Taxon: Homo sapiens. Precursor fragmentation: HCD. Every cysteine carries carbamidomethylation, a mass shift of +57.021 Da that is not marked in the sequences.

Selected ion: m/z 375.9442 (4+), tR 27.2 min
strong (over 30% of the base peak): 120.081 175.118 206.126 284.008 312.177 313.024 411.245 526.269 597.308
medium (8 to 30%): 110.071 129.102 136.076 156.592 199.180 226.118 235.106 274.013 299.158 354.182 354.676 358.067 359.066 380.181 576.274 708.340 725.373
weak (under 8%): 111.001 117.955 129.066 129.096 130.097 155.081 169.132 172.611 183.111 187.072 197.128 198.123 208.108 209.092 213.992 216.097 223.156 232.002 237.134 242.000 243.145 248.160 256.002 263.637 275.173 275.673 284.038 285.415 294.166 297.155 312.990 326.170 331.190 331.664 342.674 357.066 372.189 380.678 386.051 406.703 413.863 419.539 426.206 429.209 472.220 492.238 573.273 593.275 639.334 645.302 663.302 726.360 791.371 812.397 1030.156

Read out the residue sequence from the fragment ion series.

Taking the precursor at m/z 375.9442 with its charge of 4+, we get a neutral mass of 1499.748 Da.

We read the y series from the C-terminus, starting from water plus a proton (19.018):
y1 175.118: +156.100 = R
y2 312.177: +137.059 = H
y3 411.245: +99.068 = V
y4 526.269: +115.024 = D
y5 597.308: +71.039 = A
y6 725.373: +128.065 = Q
y7 812.397: +87.024 = S
The last y ion falls 688.36 short of MH+, which corresponds to a gap, left open

The b series goes from the N-terminus, and its starting value is a proton (1.007):
b 372.189: +371.182 = a gap, left open
b 429.209: +57.020 = G

Between the cleavages of b 429.209 and y 812.397, by the precursor mass: 260.16 = a gap, perhaps F + L/I

Reading, N- to C-terminus: [371.182 Da]G[260.16 Da]SQADVHR (unresolved stretches are given as masses).

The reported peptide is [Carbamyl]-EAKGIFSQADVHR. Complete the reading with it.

[Carbamyl]-EAK weighs 371.180, for the gap of 371.182.
IF weighs 260.152, for the gap of 260.16.
Its calculated mass is 1499.748 Da, and the precursor gives 1499.748.

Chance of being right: 99%
Marked peaks: {"175.118": "y_1", "312.177": "y_2", "156.592": "y_2++", "411.245": "y_3", "206.126": "y_3++", "526.269": "y_4", "263.637": "y_4++", "597.308": "y_5", "299.158": "y_5++", "725.373": "y_6", "812.397": "y_7", "406.703": "y_7++", "372.189": "b_3", "429.209": "b_4", "294.166": "y_2-H2O", "708.340": "y_6-NH3", "354.676": "y_6-NH3++", "216.097": "a_2", "187.072": "internal AD", "235.106": "internal FS", "237.134": "internal VH", "110.071": "Imm-H", "120.081": "Imm-F"}